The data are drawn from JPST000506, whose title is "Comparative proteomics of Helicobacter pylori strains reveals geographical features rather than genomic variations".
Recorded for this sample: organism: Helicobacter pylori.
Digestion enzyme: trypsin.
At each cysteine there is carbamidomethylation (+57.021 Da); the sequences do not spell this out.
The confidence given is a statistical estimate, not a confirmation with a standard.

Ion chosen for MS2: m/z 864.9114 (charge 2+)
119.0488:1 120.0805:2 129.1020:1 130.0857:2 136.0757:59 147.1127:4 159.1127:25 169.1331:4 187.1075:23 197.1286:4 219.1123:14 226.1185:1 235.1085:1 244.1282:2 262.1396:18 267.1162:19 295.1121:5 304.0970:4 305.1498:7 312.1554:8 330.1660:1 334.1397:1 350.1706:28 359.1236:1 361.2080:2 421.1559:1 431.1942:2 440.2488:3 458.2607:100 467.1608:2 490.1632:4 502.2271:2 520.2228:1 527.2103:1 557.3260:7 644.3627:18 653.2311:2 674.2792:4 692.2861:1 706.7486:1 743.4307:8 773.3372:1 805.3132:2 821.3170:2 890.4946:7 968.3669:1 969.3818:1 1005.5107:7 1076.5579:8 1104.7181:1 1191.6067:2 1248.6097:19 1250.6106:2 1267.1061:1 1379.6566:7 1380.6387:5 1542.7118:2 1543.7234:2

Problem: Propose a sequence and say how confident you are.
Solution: SVYMGDADFVSVPVDK, probability 99%

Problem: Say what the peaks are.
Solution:
imm F	120.0805
y1-H2O	129.1020
y1-NH3	130.0857
imm Y	136.0757
y1	147.1127
a2	159.1127
int. VP-CO	169.1331
b2	187.1075
int. VP	197.1286
y2-H2O	244.1282
y2	262.1396
int. YM-CO	267.1162
int. YM	295.1121
int. MGD	304.0970
int. PVD	312.1554
int. ADF	334.1397
b3	350.1706
int. GDAD	359.1236
y3	361.2080
y4-H2O	440.2488
y4	458.2607
int. YMGD	467.1608
b5-H2O	520.2228
y5	557.3260
y6	644.3627
y7	743.4307
b8-H2O	821.3170
y8	890.4946
y10	1076.5579
y12	1248.6097
y13	1379.6566
y13 iso1	1380.6387
y14	1542.7118
y14 iso1	1543.7234

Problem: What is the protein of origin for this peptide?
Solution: Glutathione hydrolase proenzyme (B0X56_08960, A0ABD6QUN9, Helicobacter pylori), residues 327 to 342; it is shared, with other genes numbering 13.

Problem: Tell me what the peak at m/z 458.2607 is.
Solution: It is y4 at m/z 458.2607: the last 4 residues (PVDK), charge 1+.

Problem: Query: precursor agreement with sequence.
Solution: m/z calculated: 864.9111. Resulting error: +0.4 ppm.